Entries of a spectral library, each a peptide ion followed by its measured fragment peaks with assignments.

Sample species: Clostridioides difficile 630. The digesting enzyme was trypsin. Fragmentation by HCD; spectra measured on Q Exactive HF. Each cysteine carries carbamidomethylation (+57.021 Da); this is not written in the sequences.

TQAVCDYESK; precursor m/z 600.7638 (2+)
101.071 7 imm Q
102.055 8 imm E
107.049 6
110.071 11
119.082 77
120.081 34
129.103 42 y1-18
130.085 14 y1-17
130.096 5
133.042 19 imm C(cam)
136.076 97 imm Y
143.117 6
147.113 35 y1
173.054 18
175.117 19
186.087 5
195.077 38
199.179 16
200.138 6
202.116 7 a2
210.689 22
212.102 7 b2-18
216.133 7 y2-18
227.175 35
228.132 16
230.114 97 b2
234.146 38 y2
235.144 8
240.132 6
257.158 15
258.145 31
275.168 19
275.200 5
276.061 23
283.138 5 b3-18
287.152 5
301.152 38 b3
305.980 5
331.140 5
345.173 6 y3-18
348.116 19
363.184 8 y3
374.241 35
375.130 7 internal-VCD
382.214 5
408.207 6
439.125 15
446.165 14
454.299 5
469.246 5
487.320 5
526.251 30 y4
541.226 7
568.165 16
641.269 18
707.351 12
734.319 14
735.325 26
801.309 54 y6
802.298 14
834.389 8
900.378 40 y7
971.417 100 y8
1082.433 7
Posterior probability: 99%

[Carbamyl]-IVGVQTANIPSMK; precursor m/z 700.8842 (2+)
120.081 40
129.103 95 a1
130.086 7 y1-17
136.076 36
147.113 11 y1
156.685 5
157.097 45 b1
173.129 10
185.092 4 internal-PS
185.166 8
186.087 5 internal-AN
200.138 6 internal-VQ-28
201.123 8
211.145 5 internal-IP
213.162 6
228.135 10 internal-VQ
229.118 5
233.166 6
256.166 38 b2
278.154 8 y2
298.250 5
305.977 10
313.187 69 b3
347.172 4 y3-18
384.225 7 internal-VGVQ
398.170 8
444.233 6 y4-18
462.239 100 y4
500.259 6
511.251 5
628.352 5
651.368 7
667.339 6
689.369 6 y6
730.344 5
760.400 8 y7
861.448 30 y8
972.490 9 y9-17
973.484 9
989.508 18 y9
Posterior probability: 90%